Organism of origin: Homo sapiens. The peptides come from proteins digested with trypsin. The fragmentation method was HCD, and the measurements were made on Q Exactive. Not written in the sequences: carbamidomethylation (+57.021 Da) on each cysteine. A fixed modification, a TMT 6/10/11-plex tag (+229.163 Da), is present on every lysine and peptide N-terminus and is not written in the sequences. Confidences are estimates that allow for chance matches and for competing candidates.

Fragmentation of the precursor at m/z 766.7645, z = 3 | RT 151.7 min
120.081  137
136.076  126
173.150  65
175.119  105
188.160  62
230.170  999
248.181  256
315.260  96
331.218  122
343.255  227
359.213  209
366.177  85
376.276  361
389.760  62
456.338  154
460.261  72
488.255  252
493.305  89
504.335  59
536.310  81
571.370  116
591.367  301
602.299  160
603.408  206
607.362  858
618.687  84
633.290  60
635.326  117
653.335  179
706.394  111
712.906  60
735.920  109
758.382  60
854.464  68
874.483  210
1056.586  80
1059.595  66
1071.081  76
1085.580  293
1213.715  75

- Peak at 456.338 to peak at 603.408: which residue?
  The spacing comes out at 147.070. That corresponds to phenylalanine (F), residue mass 147.068.

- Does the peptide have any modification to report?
  Negative.

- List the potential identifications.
  LIFPERIDPNPADSQK - near certain

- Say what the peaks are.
  376.276: y1+ | 504.335: y2+ | 591.367: y3+ | 706.394: y4+ | 874.483: y6+ | 1085.580: y8+ | 343.255: b1+ | 456.338: b2+ | 603.408: b3+ | 493.305: b6++ | 1213.715: b8+ | 607.362: b8++ | 712.906: b10++ | 854.464: b13++ | 315.260: a1+ | 120.081: Imm-F | 230.170: intact tag

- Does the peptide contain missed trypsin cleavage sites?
  1, C-terminal to R6.

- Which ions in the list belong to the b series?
  b1, b2, b3, b6, b8, b10 and b13.

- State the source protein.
  TIP41-like protein (TIPRL, O75663), residues 252 to 267.